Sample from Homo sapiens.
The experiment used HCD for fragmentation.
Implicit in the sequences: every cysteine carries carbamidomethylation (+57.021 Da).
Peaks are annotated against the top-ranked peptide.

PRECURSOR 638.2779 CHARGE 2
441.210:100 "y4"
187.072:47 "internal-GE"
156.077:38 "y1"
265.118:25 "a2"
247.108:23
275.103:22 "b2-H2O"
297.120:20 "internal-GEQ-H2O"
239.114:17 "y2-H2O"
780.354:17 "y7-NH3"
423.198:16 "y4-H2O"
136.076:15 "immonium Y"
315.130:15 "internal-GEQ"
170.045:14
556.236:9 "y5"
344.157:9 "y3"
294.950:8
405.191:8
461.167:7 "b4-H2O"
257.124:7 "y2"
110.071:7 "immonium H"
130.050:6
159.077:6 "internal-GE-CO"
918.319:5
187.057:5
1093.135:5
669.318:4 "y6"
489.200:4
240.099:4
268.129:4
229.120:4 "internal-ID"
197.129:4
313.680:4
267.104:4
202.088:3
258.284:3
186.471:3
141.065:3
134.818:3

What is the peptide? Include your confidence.
EYGEQIDPSTH, probability 99%

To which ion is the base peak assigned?
The m/z 441.210 peak is y4, meaning the last 4 residues (PSTH), charge 1+.

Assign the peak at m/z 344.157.
Ion y3 is the peak at m/z 344.157: the last 3 residues (STH), charge 1+.

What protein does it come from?
Protein canopy homolog 2 (CNPY2, Q9Y2B0), residues 91 to 101.

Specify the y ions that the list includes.
y1, y2, y3, y4, y5 and y6.